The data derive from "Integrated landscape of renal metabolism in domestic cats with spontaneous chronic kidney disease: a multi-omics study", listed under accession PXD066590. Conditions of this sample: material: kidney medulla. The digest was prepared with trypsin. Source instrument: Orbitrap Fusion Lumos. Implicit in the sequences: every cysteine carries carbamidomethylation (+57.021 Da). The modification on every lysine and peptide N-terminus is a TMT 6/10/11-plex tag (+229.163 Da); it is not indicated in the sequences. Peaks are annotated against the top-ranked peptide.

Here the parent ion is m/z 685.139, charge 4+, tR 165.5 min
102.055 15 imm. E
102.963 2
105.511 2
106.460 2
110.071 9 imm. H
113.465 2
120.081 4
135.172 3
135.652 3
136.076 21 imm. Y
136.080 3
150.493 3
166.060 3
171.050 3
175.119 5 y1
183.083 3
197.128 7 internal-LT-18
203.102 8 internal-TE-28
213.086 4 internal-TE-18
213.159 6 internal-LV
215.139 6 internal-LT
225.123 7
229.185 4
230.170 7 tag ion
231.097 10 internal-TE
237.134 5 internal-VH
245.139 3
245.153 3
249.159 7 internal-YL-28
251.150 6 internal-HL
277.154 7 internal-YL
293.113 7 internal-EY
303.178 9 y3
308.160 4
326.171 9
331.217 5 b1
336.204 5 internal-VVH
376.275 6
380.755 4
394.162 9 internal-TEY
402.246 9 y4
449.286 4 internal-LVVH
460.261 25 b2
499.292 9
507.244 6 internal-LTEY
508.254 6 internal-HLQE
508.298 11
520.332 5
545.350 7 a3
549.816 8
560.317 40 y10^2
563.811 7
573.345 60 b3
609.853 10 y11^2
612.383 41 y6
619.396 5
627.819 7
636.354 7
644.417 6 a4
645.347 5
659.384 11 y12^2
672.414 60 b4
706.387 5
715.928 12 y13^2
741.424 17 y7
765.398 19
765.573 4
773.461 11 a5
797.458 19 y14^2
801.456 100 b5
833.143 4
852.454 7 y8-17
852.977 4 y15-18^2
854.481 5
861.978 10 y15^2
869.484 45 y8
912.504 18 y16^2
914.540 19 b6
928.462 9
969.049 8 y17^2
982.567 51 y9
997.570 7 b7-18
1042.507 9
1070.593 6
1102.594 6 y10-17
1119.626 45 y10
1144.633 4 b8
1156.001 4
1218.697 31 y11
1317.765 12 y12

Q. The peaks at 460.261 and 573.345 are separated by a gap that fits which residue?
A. The match is leucine or isoleucine (L/I): gap 113.084, residue mass 113.084.

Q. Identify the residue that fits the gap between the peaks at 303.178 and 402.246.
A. The residue mass of valine (V) is 99.068, which matches the gap of 99.068.

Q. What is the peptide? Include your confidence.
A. TELVELTEYLVVHLQEPLVAGR - secure

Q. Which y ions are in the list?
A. y1, y3, y4, y6, y7, y8, y9, y10, y11, y12, y13, y14, y15, y16 and y17.

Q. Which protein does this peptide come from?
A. Aminopeptidase N (ANPEP, P79171), residues 152 to 173.